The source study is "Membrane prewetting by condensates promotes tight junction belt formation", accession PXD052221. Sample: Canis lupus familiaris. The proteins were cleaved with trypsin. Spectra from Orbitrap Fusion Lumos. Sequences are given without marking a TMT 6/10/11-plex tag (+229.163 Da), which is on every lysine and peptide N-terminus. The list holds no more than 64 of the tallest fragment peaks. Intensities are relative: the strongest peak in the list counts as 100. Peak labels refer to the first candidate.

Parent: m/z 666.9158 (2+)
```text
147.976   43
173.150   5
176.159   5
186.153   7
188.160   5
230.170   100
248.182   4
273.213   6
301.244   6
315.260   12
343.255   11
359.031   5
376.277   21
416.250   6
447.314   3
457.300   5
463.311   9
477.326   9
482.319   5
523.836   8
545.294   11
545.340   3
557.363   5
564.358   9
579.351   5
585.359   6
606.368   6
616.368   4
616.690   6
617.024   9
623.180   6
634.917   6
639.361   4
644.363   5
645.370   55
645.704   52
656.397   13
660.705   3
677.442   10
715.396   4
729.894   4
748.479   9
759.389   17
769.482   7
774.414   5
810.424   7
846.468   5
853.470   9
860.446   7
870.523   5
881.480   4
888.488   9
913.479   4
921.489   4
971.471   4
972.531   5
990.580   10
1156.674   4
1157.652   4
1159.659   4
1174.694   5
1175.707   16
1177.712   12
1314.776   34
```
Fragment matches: y1 +K (376.277), y2 +S (463.311), y3 +T (564.358), y4 +L (677.442), y5 +A (748.479), y7 +NQ (990.580), b1 +I (343.255), b2 +N (457.300), b3 +Q (585.359), b4 +A (656.397), b5 +L (769.482), b6 +T (870.523), a1 (315.260), a3 (557.363), cleaved tag (230.170)
Leading candidate: INQALTSK [99%]
Mods: only the fixed ones
Calculated monoisotopic mass: 1331.8178 Da
Error: -0.6 ppm
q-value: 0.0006
From protein: RNA polymerase II-associated protein 3 (RPAP3, A0A8C0PDU0)
Location: 244-251
Species: Canis lupus
Observed mass: 1331.817 Da